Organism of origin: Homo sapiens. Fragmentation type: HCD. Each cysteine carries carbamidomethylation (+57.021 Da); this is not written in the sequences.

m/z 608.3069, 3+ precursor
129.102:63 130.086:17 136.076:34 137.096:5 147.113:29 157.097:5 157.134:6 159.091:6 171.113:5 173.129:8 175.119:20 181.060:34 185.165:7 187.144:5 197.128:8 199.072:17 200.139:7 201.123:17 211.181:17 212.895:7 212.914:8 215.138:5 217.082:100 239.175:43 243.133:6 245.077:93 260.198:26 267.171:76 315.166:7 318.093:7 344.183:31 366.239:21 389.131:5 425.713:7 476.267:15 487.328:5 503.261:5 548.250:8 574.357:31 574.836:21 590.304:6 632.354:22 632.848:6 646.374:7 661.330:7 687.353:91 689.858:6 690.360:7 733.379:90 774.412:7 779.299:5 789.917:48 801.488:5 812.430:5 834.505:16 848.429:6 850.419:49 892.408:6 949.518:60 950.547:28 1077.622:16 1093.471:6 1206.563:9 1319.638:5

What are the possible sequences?
DEISDDAKDFISNLLK (very high)

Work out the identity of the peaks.
147.113 = y1; 260.198 = y2; 187.144 = y3^2+; 487.328 = y4; 574.357 = y5; 834.505 = y7; 949.518 = y8; 1077.622 = y9; 574.836 = y10^2+; 632.354 = y11^2+; 689.858 = y12^2+; 733.379 = y13^2+; 789.917 = y14^2+; 245.077 = b2; 129.102 = y1-H2O; 130.086 = y1-NH3; 217.082 = a2; 173.129 = int. IS-CO; 200.139 = int. AK; 201.123 = int. IS; 215.138 = int. EI-CO; 243.133 = int. EI; 315.166 = int. DAK; 318.093 = int. SDD; 389.131 = int. SDDA; 690.360 = y12^2+ 13C

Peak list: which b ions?
b2.

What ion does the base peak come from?
m/z 217.082: a2, the first 2 residues (DE), charge 1+, minus CO.

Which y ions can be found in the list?
y1, y2, y3, y4, y5, y7, y8, y9, y10, y11, y12, y13 and y14.